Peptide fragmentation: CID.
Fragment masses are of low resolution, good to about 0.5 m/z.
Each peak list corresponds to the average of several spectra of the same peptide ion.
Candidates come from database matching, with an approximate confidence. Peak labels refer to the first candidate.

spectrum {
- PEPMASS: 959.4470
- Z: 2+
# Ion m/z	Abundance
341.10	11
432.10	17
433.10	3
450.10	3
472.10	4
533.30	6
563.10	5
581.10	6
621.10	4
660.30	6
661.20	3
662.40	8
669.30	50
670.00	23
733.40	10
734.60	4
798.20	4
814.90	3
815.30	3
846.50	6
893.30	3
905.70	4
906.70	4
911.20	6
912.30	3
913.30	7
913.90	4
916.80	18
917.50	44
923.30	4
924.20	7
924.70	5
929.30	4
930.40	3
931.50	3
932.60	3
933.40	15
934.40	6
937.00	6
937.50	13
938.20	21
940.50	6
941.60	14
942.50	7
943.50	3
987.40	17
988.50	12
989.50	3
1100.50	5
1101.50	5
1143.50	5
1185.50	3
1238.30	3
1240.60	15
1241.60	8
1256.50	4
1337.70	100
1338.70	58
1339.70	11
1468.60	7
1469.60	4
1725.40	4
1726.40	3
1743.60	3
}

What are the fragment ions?
y5 = 533.30 | y6 = 662.40 | y7 = 733.40 | y8 = 846.50 | y9 = 933.40 | y11 = 1143.50 | y12 = 1240.60 | y13 = 1337.70 | y13(2+) = 669.30 | y15(2+) = 814.90 | b3 = 450.10 | b4 = 581.10 | b10 = 1185.50 | b11 = 1256.50 | b16 = 1743.60 | b4-H2O = 563.10 | y4 or b3-H2O = 432.10 | y7+i = 734.60 | y9+i = 934.40 | y12+i = 1241.60 | y13+i = 1338.70

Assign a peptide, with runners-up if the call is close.
EC(+57.02)C(+57.02)MPPPLSLAETSAVR (prob. 0.99)

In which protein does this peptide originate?
2-hydroxyacyl-CoA lyase 1 (Hacl1, Q8CHM7), residues 191 to 207.